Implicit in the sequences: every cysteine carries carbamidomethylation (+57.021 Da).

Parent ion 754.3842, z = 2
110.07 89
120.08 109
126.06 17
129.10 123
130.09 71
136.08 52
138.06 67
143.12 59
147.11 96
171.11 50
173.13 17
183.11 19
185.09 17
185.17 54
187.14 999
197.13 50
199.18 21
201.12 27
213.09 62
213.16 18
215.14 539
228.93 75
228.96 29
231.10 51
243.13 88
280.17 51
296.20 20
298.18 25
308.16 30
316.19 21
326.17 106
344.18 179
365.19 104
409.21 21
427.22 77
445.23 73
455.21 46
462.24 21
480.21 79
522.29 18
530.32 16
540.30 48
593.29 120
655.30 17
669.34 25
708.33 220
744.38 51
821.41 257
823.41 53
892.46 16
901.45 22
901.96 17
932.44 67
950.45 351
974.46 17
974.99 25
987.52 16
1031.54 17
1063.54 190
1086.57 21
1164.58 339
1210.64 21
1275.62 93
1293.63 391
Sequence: TLQ(+0.98)TLEIDLDSMK, probability 99%
PTMs: deamidation on Q3
Chemical formula: C64H110N14O25S
Precursor error: +3.4 ppm
Share of listed intensity explained: 79%
Residues whose order the peaks leave open: T1-L2, S11-M12
Marked peaks:
129.10 y1-H2O
130.09 y1-NH3
147.11 y1
187.14 a2
197.13 b2-H2O
213.09 int Q(+0.98)T-H2O
215.14 b2
231.10 int Q(+0.98)T
243.13 int LQ(+0.98)
316.19 a3
326.17 b3-H2O
344.18 b3
365.19 y3
427.22 b4-H2O
445.23 b4
480.21 y4
540.30 b5-H2O
593.29 y5
669.34 b6-H2O
708.33 y6
821.41 y7
932.44 y8-H2O
950.45 y8
1063.54 y9
1164.58 y10
1275.62 y11-H2O
1293.63 y11

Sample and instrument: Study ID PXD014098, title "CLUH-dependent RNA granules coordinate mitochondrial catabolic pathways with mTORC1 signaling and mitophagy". The material is from Mus musculus. Recorded for this sample: material: primary hepatocytes; genotype: liver-specific Cluh knockout. The digest was prepared with trypsin. Acquisition: HCD on Q Exactive.